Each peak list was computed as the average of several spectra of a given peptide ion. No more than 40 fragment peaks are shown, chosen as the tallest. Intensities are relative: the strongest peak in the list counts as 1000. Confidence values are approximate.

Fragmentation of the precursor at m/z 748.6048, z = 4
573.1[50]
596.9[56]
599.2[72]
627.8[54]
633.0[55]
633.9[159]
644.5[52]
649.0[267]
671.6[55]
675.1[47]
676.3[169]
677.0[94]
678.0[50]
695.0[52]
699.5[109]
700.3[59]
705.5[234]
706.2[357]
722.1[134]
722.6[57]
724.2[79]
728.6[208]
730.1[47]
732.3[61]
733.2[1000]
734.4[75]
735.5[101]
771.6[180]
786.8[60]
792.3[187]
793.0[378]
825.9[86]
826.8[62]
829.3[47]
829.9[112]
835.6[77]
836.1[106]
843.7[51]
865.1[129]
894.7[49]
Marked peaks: b6-18 at 599.2 | y15(2+) at 722.1 | b21(3+) at 733.2 | b15(2+) or y17(2+) at 825.9
Likeliest peptide: Q[-17.0265]SSDSELM[+15.9949]AQQHHATSTGLTSAAGPARPR
Match confidence: 90%
Molecular formula: C121H195N41O46S
Cleavages seen: 2 of 28
From protein: SH3 and multiple ankyrin repeat domains protein 3 (Shank3, Q9JLU4)
Species: Rattus norvegicus
Residues the ladder does not order: Q1-A14, T15-S21, A22-R29

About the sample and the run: The sample was prepared from Rattus norvegicus. Ion dissociation was performed by CID. Low-resolution MS/MS; allow 0.5 m/z on fragment masses.